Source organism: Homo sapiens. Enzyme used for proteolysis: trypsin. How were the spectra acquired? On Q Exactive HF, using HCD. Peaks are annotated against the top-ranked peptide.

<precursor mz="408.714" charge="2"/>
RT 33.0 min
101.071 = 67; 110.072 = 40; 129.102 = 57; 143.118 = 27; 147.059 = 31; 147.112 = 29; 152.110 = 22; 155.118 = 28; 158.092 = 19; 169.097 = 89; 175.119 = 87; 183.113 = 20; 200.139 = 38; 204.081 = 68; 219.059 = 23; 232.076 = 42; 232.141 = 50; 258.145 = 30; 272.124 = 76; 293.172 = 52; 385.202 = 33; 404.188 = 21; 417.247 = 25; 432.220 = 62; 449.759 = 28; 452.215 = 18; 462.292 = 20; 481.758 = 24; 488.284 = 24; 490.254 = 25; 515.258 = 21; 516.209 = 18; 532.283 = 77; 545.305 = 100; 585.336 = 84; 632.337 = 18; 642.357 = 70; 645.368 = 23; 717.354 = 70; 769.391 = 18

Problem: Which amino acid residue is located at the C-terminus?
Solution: Arginine (R).

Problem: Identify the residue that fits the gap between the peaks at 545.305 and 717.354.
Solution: With a residue mass of 172.048, aspartate (D) with carbamidomethylation matches the gap of 172.049.

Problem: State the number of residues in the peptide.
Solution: 7 amino acid residues.

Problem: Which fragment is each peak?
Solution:
mz,ion
175.119,y1
232.141,y2
432.220,y4
545.305,y5
717.354,y6
272.124,b2
158.092,y1-NH3

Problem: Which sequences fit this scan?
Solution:
#1 VD(cam)IAEGR (very likely)
#2 (cam)-VDIAEGR (long shot)
Localization is not certain.

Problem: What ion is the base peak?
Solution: Peak at m/z 545.305, assigned y5: the last 5 residues (IAEGR), charge 1+.

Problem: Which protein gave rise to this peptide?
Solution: Eukaryotic translation initiation factor 4H (EIF4H, Q15056), residues 113 to 119.

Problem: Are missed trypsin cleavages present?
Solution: None were missed.

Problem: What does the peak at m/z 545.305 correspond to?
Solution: It is y5 at m/z 545.305: the last 5 residues (IAEGR), charge 1+.